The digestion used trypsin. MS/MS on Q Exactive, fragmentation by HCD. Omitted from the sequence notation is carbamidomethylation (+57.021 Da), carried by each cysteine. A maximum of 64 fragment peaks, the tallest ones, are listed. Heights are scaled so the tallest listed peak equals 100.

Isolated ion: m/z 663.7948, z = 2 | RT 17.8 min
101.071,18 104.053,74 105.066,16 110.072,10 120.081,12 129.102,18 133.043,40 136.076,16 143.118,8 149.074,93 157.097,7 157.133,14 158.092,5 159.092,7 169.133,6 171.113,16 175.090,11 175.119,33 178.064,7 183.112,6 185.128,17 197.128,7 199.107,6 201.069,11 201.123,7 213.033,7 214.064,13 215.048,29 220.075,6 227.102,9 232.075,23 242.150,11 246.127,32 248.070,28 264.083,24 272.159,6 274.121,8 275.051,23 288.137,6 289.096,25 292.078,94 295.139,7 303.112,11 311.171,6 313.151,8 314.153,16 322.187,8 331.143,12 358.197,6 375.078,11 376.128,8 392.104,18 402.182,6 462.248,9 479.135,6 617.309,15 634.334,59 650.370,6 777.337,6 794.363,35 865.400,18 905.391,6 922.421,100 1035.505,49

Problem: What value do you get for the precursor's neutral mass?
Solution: Result 1325.575 Da; calc: (m/z − 1.00728) × 2.

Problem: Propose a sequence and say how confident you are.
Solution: MCIGACPSQFR (prob. 0.99)

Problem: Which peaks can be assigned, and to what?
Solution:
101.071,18[imm. Q] 104.053,74[imm. M] 105.066,16[?] 110.072,10[?] 120.081,12[imm. F] 129.102,18[?] 133.043,40[imm. C(cam)] 136.076,16[?] 143.118,8[int IG-CO] 149.074,93[?] 157.097,7[?] 157.133,14[?] 158.092,5[y1-NH3] 159.092,7[?] 169.133,6[?] 171.113,16[int IG] 175.090,11[?] 175.119,33[y1] 178.064,7[?] 183.112,6[?] 185.128,17[?] 197.128,7[?] 199.107,6[?] 201.069,11[?] 201.123,7[?] 213.033,7[?] 214.064,13[?] 215.048,29[?] 220.075,6[?] 227.102,9[?] 232.075,23[int AC] 242.150,11[int IGA] 246.127,32[int CI-CO] 248.070,28[?] 264.083,24[a2] 272.159,6[?] 274.121,8[int CI] 275.051,23[?] 288.137,6[?] 289.096,25[int GAC] 292.078,94[b2] 295.139,7[int PSQ-H2O] 303.112,11[?] 311.171,6[?] 313.151,8[int PSQ] 314.153,16[?] 322.187,8[y2] 331.143,12[int CIG] 358.197,6[?] 375.078,11[?] 376.128,8[?] 392.104,18[?] 402.182,6[int CIGA] 462.248,9[?] 479.135,6[?] 617.309,15[y5-NH3] 634.334,59[y5] 650.370,6[?] 777.337,6[y6-NH3] 794.363,35[y6] 865.400,18[y7] 905.391,6[y8-NH3] 922.421,100[y8] 1035.505,49[y9]

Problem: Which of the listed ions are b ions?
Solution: b2.

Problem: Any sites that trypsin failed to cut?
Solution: Count: 0.

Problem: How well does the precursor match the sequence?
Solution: Calculation gives m/z 663.7912, hence an error of +5.4 ppm.